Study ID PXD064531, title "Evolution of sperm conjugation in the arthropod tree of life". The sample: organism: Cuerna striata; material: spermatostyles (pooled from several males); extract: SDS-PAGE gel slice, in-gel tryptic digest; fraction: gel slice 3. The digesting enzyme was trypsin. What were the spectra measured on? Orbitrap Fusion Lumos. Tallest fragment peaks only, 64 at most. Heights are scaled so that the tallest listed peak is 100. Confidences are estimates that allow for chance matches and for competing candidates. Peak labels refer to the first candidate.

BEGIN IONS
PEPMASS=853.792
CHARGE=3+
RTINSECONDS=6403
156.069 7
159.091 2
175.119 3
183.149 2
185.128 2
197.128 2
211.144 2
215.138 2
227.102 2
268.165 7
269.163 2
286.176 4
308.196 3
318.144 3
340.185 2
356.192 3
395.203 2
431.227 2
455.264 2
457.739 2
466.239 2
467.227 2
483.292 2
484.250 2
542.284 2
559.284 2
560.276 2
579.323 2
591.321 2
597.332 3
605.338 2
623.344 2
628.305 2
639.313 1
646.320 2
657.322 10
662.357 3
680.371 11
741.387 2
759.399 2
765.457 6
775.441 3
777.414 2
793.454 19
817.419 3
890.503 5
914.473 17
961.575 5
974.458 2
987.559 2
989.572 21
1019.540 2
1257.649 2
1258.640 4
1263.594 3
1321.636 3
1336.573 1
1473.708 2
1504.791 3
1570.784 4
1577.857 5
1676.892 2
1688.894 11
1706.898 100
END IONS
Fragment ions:
m/z 269.16: y2 +LH
m/z 356.19: y3 +S
m/z 484.25: y4 +Q
m/z 597.33: y5 +L
m/z 817.42: y7 +GY
m/z 914.47: y8 +P
m/z 457.74: y8(2+)
m/z 1263.59: y11 +FSD
m/z 1570.78: y14 +PPL
m/z 215.14: b2 +LT
m/z 286.18: b3 +A
m/z 623.34: b6 +ISH
m/z 680.37: b7 +G
m/z 793.45: b8 +L
m/z 890.50: b9 +P
m/z 989.57: b10 +V
m/z 466.24: y4-18
m/z 467.23: y4-17
m/z 579.32: y5-18
m/z 197.13: b2-18
m/z 268.17: b3-18
m/z 605.34: b6-18
m/z 662.36: b7-18
m/z 775.44: b8-18
m/z 765.46: a8
m/z 961.58: a10
m/z 308.20: int. PPL
m/z 318.14: int. PGY
m/z 395.20: int. ISHG
m/z 431.23: int. PGYL
m/z 455.26: int. PPLF
m/z 559.28: int. PGYLQ
m/z 646.32: int. PGYLQS
m/z 657.32: int. PPLFSD
Match: LTAISHGLPVPPLFSDPGYLQSLH
Confidence: 0.99
PTMs: none
Chemical formula: C120H183N29O33
Explained intensity: 48%
Cleavage: one end was not made by the enzyme
Order not fixed by the main ion series: L1-T2, I4-H6, P11-L13, F14-D16, G18-Y19, L23-H24